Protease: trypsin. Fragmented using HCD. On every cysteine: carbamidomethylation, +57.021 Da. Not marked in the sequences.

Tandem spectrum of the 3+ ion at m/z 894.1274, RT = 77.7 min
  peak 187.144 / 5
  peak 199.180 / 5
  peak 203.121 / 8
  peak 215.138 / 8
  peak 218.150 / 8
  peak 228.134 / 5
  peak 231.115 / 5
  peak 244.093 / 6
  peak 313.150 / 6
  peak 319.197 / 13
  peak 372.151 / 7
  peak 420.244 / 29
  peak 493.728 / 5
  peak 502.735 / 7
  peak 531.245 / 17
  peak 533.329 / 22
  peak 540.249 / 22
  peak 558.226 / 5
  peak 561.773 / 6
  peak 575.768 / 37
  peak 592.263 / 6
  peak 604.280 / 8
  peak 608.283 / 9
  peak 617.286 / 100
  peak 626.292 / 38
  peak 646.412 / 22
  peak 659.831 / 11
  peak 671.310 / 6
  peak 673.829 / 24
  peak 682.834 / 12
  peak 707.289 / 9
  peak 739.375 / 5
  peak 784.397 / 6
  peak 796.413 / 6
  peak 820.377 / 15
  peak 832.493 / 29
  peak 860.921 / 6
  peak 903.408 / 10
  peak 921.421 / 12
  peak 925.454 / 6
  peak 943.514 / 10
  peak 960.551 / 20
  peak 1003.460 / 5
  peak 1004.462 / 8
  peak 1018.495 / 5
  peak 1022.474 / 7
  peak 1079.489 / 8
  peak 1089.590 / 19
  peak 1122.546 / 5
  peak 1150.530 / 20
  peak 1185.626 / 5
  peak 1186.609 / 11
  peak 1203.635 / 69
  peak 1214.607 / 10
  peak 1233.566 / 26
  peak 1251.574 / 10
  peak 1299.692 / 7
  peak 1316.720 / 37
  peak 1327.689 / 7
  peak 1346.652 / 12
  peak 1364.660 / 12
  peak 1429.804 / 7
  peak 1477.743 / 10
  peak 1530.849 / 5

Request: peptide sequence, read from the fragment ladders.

Precursor m/z 894.1274 at 3+ works out to 2679.360 Da neutral mass.

Series: y; read from: C-terminus; start: water plus a proton (19.018):
y2 218.150: +199.132 = a mass that would fit A + K
y3 319.197: +101.047 = T
y4 420.244: +101.047 = T
y5 533.329: +113.085 = L/I
y6 646.412: +113.083 = L/I
y7 832.493: +186.081 = W
y8 960.551: +128.058 = Q
y9 1089.590: +129.039 = E
y10 1203.635: +114.045 = N
y11 1316.720: +113.085 = L/I
y12 1429.804: +113.084 = L/I
y13 1530.849: +101.045 = T
Going from the last y ion to the whole peptide (MH+): 1149.52 = a gap that this step does not resolve

b series, reading in from the N-terminus, initial value a proton (1.007):
b2 231.115: +230.108 = a mass that would fit E + T, or M + V
b 592.263: +361.148 = a gap that this step does not resolve
b 707.289: +115.026 = maybe D
b 820.377: +113.088 = L/I
b 921.421: +101.044 = T
b 1022.474: +101.053 = T
b 1079.489: +57.015 = G
b 1150.530: +71.041 = A
b 1251.574: +101.044 = T
b 1364.660: +113.086 = L/I
b 1477.743: +113.083 = L/I

Together the steps give (230.108 Da)(361.148 Da)(115.026 Da)LTTGATLLNEQWLLTT(199.132 Da), with each open stretch written as its mass. Read L as L or I.

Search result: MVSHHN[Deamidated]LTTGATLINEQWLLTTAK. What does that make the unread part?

- MV: calculated 230.109, observed 230.108
- SHH: calculated 361.150, observed 361.148
- N[Deamidated]: calculated 115.027, observed 115.026
- AK: calculated 199.132, observed 199.132
Whole peptide: calculated 2679.369 Da, measured 2679.360.

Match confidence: 0.99
Annotation: 218.150 (y2), 319.197 (y3), 420.244 (y4), 533.329 (y5), 646.412 (y6), 832.493 (y7), 960.551 (y8), 1089.590 (y9), 1203.635 (y10), 1316.720 (y11), 1429.804 (y12), 1530.849 (y13), 231.115 (b2), 592.263 (b5), 707.289 (b6), 820.377 (b7), 921.421 (b8), 1022.474 (b9), 1079.489 (b10), 540.249 (b10^2), 1150.530 (b11), 575.768 (b11^2), 1251.574 (b12), 626.292 (b12^2), 1364.660 (b13), 682.834 (b13^2), 1477.743 (b14), 739.375 (b14^2), 860.921 (b16^2), 1185.626 (y10-H2O), 1186.609 (y10-NH3), 1299.692 (y11-NH3), 903.408 (b8-H2O), 1004.462 (b9-H2O), 502.735 (b9-H2O^2), 531.245 (b10-H2O^2), 1233.566 (b12-H2O), 617.286 (b12-H2O^2), 1346.652 (b13-H2O), 673.829 (b13-H2O^2), 203.121 (a2), 187.144 (internal LT-CO), 215.138 (internal LT), 228.134 (internal IN), 244.093 (internal NE), 372.151 (internal NEQ), 558.226 (internal NEQW)